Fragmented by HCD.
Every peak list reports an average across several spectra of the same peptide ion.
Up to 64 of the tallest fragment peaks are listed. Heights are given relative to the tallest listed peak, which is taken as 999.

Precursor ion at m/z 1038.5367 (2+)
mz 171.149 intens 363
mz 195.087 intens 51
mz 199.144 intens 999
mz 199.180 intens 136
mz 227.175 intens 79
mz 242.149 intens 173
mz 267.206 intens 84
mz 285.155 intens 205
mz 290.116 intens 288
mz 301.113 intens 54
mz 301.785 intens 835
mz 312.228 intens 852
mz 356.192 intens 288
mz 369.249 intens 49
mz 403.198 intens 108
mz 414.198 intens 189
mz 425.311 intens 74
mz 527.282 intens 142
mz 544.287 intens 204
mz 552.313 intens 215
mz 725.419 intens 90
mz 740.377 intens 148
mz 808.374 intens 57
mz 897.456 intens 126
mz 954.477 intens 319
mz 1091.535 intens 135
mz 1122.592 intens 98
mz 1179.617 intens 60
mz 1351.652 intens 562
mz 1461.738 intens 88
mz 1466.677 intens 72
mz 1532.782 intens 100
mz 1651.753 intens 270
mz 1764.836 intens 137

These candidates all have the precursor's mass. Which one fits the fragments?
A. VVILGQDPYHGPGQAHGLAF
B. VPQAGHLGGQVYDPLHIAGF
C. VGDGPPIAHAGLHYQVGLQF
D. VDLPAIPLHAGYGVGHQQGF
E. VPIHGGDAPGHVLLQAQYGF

A, that is, VVILGQDPYHGPGQAHGLAF.

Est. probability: 0.99
Peak labels:
* 544.287 = y5
* 897.456 = y9
* 954.477 = y10
* 1091.535 = y11
* 1351.652 = y13
* 1466.677 = y14
* 1651.753 = y16
* 1764.836 = y17
* 199.144 = b2
* 312.228 = b3
* 425.311 = b4
* 725.419 = b7
* 1122.592 = b10
* 1179.617 = b11
* 1461.738 = b14
* 1532.782 = b15
* 171.149 = a2
* 195.087 = internal HG
* 199.180 = internal IL-CO
* 227.175 = internal IL
* 242.149 = internal GLA
* 301.113 = internal GQD
* 414.198 = internal LGQD